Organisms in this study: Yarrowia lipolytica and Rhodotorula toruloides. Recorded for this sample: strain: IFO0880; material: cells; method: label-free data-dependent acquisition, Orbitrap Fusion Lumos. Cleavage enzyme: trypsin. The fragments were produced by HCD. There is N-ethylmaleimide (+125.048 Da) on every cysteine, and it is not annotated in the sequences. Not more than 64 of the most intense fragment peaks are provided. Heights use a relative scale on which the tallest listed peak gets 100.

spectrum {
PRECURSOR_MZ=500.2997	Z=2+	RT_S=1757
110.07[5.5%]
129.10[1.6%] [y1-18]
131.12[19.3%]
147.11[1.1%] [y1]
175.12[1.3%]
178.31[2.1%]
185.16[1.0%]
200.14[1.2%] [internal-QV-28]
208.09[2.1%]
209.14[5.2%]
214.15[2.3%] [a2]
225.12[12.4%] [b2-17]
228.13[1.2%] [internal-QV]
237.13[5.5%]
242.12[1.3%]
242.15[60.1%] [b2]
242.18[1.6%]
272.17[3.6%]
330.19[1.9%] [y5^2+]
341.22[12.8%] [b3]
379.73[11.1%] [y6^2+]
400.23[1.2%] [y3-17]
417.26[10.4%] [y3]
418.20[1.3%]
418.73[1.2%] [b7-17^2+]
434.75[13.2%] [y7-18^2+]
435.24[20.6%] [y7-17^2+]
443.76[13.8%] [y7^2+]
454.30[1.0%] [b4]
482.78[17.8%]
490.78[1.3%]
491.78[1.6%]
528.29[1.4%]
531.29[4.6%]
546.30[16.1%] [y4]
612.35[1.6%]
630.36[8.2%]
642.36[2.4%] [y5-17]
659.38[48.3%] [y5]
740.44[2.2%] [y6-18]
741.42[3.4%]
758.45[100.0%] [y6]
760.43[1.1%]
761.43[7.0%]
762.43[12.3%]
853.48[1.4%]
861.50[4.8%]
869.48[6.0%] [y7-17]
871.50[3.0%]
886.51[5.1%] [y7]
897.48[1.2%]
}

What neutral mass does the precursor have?
First m/z − 1.00728, then × 2: 998.585 Da.

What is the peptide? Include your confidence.
1) LQVLENRK (prob. 99%)